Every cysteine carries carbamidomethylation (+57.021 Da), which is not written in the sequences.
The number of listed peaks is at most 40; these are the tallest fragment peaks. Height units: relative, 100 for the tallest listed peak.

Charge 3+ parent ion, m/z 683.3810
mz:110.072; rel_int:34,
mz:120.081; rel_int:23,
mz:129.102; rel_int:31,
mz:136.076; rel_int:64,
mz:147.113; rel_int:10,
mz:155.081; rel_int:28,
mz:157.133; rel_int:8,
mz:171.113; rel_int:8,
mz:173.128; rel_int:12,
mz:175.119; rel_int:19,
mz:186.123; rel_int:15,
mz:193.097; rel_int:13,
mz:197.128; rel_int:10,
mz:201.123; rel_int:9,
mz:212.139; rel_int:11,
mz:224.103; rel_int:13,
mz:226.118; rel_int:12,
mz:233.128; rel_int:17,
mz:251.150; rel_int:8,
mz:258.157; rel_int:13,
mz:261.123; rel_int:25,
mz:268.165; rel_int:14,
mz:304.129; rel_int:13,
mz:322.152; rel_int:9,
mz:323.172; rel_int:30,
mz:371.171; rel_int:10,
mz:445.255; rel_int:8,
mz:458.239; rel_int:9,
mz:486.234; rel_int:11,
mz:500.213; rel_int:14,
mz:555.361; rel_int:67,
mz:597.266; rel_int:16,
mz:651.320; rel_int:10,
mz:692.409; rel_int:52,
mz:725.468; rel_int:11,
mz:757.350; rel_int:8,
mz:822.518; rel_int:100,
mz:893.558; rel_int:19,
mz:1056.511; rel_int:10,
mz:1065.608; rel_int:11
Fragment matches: 175.12 [y_1 +R], 555.36 [y_5], 725.47 [y_7 +GI], 822.52 [y_8 +P], 893.56 [y_9 +A], 186.12 [b_2 +GK], 1056.51 [b_10], 226.12 [internal APG], 268.17 [internal VAP], 120.08 [F immonium]
Top candidate: GKNPPTNFEAVAPGIPVLAR
Reliability: good, 90%
Modifications: none; Theoretical neutral mass: 2047.1215 Da; Matched intensity: 36%; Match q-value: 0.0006; Order taken from the database: G1-K2, N3-A10, G14-I15, P16-A19

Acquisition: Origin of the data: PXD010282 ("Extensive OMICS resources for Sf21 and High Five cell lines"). The study covers Spodoptera frugiperda and Trichoplusia ni. Sample details: strain: Sf21; material: cells; extract: tryptic peptides, high pH reversed-phase prefractionated; method: MaxQuant Andromeda peak list, HCD FTMS. Digestion protease: trypsin. These are deconvoluted peaks, so an ion of higher charge, the precursor included, can appear at its 1+ m/z.